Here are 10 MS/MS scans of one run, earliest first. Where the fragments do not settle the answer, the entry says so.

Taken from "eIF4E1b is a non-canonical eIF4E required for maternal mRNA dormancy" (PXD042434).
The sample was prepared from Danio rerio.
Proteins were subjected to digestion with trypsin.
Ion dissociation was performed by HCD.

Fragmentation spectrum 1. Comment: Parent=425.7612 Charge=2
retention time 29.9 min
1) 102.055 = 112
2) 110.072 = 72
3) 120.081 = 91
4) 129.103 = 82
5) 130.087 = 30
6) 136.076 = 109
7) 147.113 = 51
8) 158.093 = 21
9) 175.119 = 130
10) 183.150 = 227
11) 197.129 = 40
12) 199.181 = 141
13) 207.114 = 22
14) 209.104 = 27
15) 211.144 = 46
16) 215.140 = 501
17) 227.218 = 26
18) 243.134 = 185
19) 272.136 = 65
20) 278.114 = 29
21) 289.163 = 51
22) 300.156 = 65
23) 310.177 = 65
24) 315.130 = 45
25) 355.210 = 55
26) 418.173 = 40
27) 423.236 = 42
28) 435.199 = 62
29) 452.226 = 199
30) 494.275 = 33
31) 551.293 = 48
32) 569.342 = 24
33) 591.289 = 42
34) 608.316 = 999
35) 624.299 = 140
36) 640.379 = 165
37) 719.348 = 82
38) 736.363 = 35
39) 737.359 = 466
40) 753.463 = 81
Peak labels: 110.072 -> H immonium, 129.103 -> y(1)-H2O+, 130.087 -> y(1)-NH3+, 147.113 -> y(1)+, 183.150 -> a(2)+, 211.144 -> b(2)+, 355.210 -> y(3)+, 569.342 -> y(5)+, 640.379 -> y(6)+, 753.463 -> y(7)+
Suggested sequence: PIATLHAK
Confidence: 90%
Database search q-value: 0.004; Protein's organism: Danio rerio; Observed mass: 849.508 Da; Residues whose order the peaks leave open: T4-L5, H6-A7

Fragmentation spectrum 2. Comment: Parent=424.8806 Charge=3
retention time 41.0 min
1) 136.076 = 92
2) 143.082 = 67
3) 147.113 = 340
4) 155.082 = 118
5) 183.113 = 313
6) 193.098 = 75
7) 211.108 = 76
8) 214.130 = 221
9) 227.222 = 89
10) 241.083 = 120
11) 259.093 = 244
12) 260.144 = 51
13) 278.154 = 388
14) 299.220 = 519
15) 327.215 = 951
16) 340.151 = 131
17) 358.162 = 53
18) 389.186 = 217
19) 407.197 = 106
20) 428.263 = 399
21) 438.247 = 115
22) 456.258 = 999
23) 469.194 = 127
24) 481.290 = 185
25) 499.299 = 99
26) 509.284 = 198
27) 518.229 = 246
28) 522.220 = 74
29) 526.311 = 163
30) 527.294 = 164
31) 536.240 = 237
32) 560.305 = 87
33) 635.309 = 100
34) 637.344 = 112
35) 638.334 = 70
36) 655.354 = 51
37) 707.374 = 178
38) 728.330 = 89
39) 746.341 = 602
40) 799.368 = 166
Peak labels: 147.113 -> y(1)+, 183.113 -> internal Q[Ammonia-loss]V-CO, 211.108 -> internal Q[Ammonia-loss]V, 214.130 -> b(2)+, 241.083 -> internal EE-H2O, 259.093 -> internal EE, 260.144 -> y(2)-H2O+, 278.154 -> y(2)+, 299.220 -> a(3)+, 327.215 -> b(3)+, 340.151 -> internal Q[Ammonia-loss]VE, 358.162 -> internal VEE, 389.186 -> y(3)-H2O+, 407.197 -> y(3)+, 428.263 -> a(4)+, 438.247 -> b(4)-H2O+, 456.258 -> b(4)+, 469.194 -> internal Q[Ammonia-loss]VEE, 499.299 -> a(5)+, 509.284 -> b(5)-H2O+, 518.229 -> y(4)-H2O+, 527.294 -> b(5)+, 536.240 -> y(4)+, 635.309 -> y(5)+, 728.330 -> y(6)-H2O+, 746.341 -> y(6)+, 799.368 -> y(7)-H2O+
Suggested sequence: RGLEAQ[Ammonia-loss]VEEMK
Confidence: 70%
Observed mass: 1271.620 Da

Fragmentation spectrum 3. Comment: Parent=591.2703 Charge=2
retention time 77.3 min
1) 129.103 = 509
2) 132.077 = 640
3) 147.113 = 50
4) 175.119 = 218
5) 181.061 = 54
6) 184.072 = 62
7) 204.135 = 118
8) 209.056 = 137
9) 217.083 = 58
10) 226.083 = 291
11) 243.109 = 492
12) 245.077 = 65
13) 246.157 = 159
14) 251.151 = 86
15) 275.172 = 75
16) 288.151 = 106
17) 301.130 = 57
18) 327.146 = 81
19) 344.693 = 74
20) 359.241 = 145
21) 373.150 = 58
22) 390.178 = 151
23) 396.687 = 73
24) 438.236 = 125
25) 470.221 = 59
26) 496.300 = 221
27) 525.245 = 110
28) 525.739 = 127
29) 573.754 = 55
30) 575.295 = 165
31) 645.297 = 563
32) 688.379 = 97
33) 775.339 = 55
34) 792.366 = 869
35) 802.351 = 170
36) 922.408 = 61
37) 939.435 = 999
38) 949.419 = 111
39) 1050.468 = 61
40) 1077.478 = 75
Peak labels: 175.119 -> y(1)+, 226.083 -> b(2)-NH3+, 243.109 -> b(2)+, 246.157 -> y(2)+, 251.151 -> internal HL, 359.241 -> y(3)+, 373.150 -> b(3)-NH3+, 390.178 -> b(3)+, 396.687 -> y(6)++, 470.221 -> y(7)++, 496.300 -> y(4)+, 525.739 -> y(8)-NH3++, 645.297 -> y(5)+, 775.339 -> y(6)-NH3+, 792.366 -> y(6)+, 922.408 -> y(7)-NH3+, 939.435 -> y(7)+, 1050.468 -> y(8)-NH3+
Suggested sequence: NQFFC[+45.9877]HLAR
Confidence: 90%
Observed mass: 1180.526 Da

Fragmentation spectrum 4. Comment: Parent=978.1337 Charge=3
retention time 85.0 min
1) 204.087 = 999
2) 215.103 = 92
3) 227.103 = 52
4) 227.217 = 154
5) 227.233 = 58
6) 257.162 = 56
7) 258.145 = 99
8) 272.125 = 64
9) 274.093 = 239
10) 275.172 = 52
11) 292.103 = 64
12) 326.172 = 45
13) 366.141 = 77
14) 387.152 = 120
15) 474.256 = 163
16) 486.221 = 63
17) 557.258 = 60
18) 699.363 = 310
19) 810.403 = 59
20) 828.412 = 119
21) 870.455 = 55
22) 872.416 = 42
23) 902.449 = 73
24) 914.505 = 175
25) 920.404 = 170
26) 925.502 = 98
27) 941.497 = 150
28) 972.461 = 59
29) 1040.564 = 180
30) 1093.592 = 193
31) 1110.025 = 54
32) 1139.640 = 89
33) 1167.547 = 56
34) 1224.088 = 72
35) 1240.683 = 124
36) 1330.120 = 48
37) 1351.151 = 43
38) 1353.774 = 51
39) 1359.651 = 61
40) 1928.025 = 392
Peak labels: 215.103 -> b(2)+, 257.162 -> y(2)-H2O+, 258.145 -> y(2)-NH3+, 272.125 -> b(3)+, 275.172 -> y(2)+, 326.172 -> internal PEV, 387.152 -> b(4)+, 486.221 -> b(5)+, 872.416 -> y(15)++, 920.404 -> b(16)++, 925.502 -> y(8)+, 972.461 -> p-NH3+++, 1093.592 -> y(10)+, 1110.025 -> y(19)++, 1167.547 -> y(20)++, 1224.088 -> y(21)++, 1359.651 -> y(24)++
Suggested sequence: DVGDVLDAFKEPEEEKPAPEPEVVQK with a calcium ion in place of two protons (+37.947 Da) (unlocalised)
Confidence: 40%
Observed mass: 2931.379 Da

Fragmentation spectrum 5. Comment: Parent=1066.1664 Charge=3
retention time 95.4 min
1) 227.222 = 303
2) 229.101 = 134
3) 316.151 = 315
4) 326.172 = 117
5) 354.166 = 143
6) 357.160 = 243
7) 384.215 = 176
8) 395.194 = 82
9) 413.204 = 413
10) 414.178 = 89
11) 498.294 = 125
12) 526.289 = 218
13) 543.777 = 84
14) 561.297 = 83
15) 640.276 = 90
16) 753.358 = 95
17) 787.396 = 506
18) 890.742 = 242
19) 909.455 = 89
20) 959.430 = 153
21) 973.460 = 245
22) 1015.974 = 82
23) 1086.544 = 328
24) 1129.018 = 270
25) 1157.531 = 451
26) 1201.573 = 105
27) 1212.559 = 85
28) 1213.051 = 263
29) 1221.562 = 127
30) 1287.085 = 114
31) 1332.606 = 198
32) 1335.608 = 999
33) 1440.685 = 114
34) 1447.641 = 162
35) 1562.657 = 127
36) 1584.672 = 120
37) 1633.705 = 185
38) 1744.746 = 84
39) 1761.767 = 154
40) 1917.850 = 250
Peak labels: 229.101 -> internal PM, 316.151 -> b(3)+, 326.172 -> internal LDP, 357.160 -> internal PMQ, 395.194 -> b(4)-H2O+, 413.204 -> b(4)+, 414.178 -> internal PMQG, 498.294 -> a(5)+, 526.289 -> b(5)+, 543.777 -> y(9)++, 561.297 -> y(4)+, 640.276 -> internal PMQGPE, 787.396 -> y(6)+, 959.430 -> y(17)++, 973.460 -> y(8)+, 1015.974 -> y(18)++, 1086.544 -> y(9)+, 1129.018 -> y(20)++, 1157.531 -> y(21)++, 1201.573 -> y(10)+, 1212.559 -> y(22)-H2O++, 1213.051 -> y(22)-NH3++, 1221.562 -> y(22)++, 1287.085 -> y(23)++, 1332.606 -> y(11)+, 1335.608 -> y(24)++, 1440.685 -> y(26)++, 1447.641 -> y(12)+, 1562.657 -> y(13)+, 1633.705 -> y(14)+, 1744.746 -> y(15)-NH3+, 1761.767 -> y(15)+, 1917.850 -> y(17)+
Suggested sequence: SLDPLPMQGPELGVQADDMDLGEPEREEK picked at isotope +1
Confidence: 99%
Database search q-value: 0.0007; Protein's organism: Danio rerio; Observed mass: 3195.477 Da (M+1 peak); Residues whose order the peaks leave open: S1-D3, P10-E11, G13-V14, G22-E23, P24-E25, R26-K29

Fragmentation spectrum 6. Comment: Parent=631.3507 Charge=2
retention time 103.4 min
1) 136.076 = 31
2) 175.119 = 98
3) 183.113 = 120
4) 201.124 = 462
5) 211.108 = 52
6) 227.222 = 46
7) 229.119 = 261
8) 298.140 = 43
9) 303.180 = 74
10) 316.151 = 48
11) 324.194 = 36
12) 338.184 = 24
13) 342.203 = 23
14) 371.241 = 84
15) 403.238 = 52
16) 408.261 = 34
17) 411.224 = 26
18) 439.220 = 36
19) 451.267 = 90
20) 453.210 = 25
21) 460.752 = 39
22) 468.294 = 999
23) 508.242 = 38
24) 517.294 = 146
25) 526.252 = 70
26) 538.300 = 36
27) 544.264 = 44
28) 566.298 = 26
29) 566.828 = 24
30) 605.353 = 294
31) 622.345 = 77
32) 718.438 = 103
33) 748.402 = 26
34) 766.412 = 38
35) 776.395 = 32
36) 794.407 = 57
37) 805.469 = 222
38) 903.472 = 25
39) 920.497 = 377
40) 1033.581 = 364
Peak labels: 175.119 -> y(1)+, 201.124 -> a(2)+, 211.108 -> b(2)-H2O+, 229.119 -> b(2)+, 298.140 -> internal LDS-H2O, 303.180 -> y(5)++, 316.151 -> internal LDS, 324.194 -> b(3)-H2O+, 338.184 -> internal SLH, 342.203 -> b(3)+, 371.241 -> y(3)+, 403.238 -> y(7)++, 439.220 -> b(4)-H2O+, 451.267 -> y(4)-NH3+, 453.210 -> internal DSLH, 460.752 -> y(8)++, 468.294 -> y(4)+, 517.294 -> y(9)++, 526.252 -> b(5)-H2O+, 544.264 -> b(5)+, 566.828 -> y(10)++, 605.353 -> y(5)+, 622.345 -> p-H2O++, 718.438 -> y(6)+, 766.412 -> a(7)+, 776.395 -> b(7)-H2O+, 794.407 -> b(7)+, 805.469 -> y(7)+, 903.472 -> y(8)-NH3+, 920.497 -> y(8)+, 1033.581 -> y(9)+
Suggested sequence: EVLDSLHPPVR
Confidence: 99%
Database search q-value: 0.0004; Protein's organism: Danio rerio; Observed mass: 1260.687 Da; Residues whose order the peaks leave open: P9-V10

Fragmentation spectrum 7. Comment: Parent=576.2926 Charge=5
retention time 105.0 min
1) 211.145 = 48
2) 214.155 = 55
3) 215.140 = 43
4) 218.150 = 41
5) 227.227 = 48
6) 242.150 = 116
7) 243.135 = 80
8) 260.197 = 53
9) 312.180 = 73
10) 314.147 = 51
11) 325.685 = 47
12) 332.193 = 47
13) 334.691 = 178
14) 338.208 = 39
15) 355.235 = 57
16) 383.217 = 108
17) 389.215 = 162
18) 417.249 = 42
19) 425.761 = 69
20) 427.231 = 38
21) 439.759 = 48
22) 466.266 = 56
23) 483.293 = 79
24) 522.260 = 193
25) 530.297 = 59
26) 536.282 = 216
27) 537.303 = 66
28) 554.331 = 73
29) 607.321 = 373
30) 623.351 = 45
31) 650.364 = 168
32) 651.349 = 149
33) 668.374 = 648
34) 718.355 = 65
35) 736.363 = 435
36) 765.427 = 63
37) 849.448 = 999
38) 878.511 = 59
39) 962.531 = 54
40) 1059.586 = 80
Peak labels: nothing assigned
Suggested sequence: no peptide assigned
Observed mass: 2876.427 Da

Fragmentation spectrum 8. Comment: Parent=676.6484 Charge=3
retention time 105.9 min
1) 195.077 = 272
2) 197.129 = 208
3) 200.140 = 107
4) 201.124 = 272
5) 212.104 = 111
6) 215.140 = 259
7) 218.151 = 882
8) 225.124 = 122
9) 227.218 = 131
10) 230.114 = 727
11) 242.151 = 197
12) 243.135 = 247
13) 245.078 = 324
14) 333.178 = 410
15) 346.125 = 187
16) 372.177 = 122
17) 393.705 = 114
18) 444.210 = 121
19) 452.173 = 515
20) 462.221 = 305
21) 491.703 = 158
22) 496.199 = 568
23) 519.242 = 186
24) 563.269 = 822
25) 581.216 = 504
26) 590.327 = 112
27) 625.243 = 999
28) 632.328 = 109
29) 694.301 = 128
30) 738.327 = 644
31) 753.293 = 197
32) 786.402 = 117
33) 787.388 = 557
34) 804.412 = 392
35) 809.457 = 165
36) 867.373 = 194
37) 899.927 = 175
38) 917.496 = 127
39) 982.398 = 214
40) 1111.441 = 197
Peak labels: 197.129 -> internal LT-H2O, 200.140 -> y(2)-H2O+, 201.124 -> y(2)-NH3+, 212.104 -> b(2)-H2O+, 215.140 -> internal LT, 218.151 -> y(2)+, 225.124 -> internal EL-H2O, 230.114 -> b(2)+, 242.151 -> internal QL, 243.135 -> internal EL, 245.078 -> internal ED, 333.178 -> y(3)+, 346.125 -> internal TED, 372.177 -> internal ELE, 393.705 -> y(7)-H2O++, 444.210 -> y(4)-H2O+, 462.221 -> y(4)+, 496.199 -> b(4)+, 563.269 -> y(5)+, 625.243 -> b(5)+, 738.327 -> b(6)+, 786.402 -> y(7)-H2O+, 787.388 -> y(7)-NH3+, 804.412 -> y(7)+, 867.373 -> b(7)+, 917.496 -> y(8)+, 982.398 -> b(8)+, 1111.441 -> b(9)+
Suggested sequence: TQLEELEDELQLTEDAK with an aluminium ion in place of three protons (+23.958 Da) (unlocalised)
Confidence: 90%
Protein's organism: Danio rerio; Observed mass: 2026.923 Da

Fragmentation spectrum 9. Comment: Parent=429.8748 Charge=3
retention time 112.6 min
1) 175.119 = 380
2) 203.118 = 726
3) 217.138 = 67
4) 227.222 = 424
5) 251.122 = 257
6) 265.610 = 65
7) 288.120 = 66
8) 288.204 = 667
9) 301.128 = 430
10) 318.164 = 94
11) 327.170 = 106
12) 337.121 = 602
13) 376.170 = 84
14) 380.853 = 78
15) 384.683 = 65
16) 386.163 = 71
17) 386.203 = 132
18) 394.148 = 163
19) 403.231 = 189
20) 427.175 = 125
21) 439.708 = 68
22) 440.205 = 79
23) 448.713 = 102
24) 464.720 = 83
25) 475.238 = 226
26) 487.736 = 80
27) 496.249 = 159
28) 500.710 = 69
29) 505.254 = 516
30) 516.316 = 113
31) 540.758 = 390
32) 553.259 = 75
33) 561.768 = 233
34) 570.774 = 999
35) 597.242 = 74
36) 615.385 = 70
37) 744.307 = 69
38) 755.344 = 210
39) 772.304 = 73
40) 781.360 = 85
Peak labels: 175.119 -> y(1)+, 251.122 -> a(2)+, 288.204 -> y(2)+, 376.170 -> y(6)-NH3++, 380.853 -> y(9)+++, 384.683 -> y(6)++, 386.203 -> y(3)-NH3+, 403.231 -> y(3)+, 439.708 -> y(7)-H2O++, 448.713 -> y(7)++, 496.249 -> y(8)-H2O++, 505.254 -> y(8)++, 516.316 -> y(4)+, 561.768 -> y(9)-H2O++, 570.774 -> y(9)++, 615.385 -> y(5)+, 744.307 -> a(6)+, 772.304 -> b(6)+
Suggested sequence: FMLQDVIDLR with a calcium ion in place of two protons (+37.947 Da); the site is not settled
Confidence: 45%
Not ruled out: FMLQDVLDLR with a calcium ion in place of two protons (+37.947 Da); the site is not settled (prob. 45%)
These differ only by I and L, which have the same mass.
Observed mass: 1286.603 Da

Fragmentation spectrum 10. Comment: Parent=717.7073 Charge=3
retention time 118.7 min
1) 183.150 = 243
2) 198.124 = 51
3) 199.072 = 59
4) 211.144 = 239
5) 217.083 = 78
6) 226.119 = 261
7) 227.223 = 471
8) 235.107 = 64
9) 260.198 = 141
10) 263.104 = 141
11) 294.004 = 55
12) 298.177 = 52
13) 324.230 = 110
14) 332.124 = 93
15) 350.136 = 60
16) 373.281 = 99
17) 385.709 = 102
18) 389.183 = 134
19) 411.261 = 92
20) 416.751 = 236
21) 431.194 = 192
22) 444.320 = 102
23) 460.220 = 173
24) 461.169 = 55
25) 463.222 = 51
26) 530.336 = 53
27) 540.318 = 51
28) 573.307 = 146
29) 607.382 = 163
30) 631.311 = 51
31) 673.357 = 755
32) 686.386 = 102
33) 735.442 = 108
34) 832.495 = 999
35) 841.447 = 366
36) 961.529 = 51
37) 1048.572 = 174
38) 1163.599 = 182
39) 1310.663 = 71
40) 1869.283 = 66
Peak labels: 183.150 -> a(2)+, 198.124 -> internal PQ-CO, 199.072 -> internal SE-H2O, 211.144 -> b(2)+, 217.083 -> internal SE, 226.119 -> internal PQ, 235.107 -> internal SF, 260.198 -> y(2)+, 263.104 -> internal FD, 324.230 -> b(3)+, 332.124 -> internal SFD-H2O, 350.136 -> internal SFD, 373.281 -> y(3)+, 389.183 -> internal PQY, 411.261 -> b(4)+, 416.751 -> y(7)++, 431.194 -> internal FDPA, 444.320 -> y(4)+, 460.220 -> internal PQYA, 463.222 -> internal LSFD, 540.318 -> b(5)-H2O+, 573.307 -> internal PQYAL, 607.382 -> y(5)+, 673.357 -> b(6)+, 686.386 -> internal PQYALL, 735.442 -> y(6)+, 832.495 -> y(7)+, 841.447 -> b(8)+, 961.529 -> y(8)+, 1048.572 -> y(9)+, 1163.599 -> y(10)+, 1310.663 -> y(11)+
Suggested sequence: PLLSFDPAFDSEPQYALLK
Confidence: 99%
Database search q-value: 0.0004; Protein's organism: Danio rerio; Observed mass: 2150.100 Da; Residues whose order the peaks leave open: P1-L2, F5-D6, P7-A8, L18-K19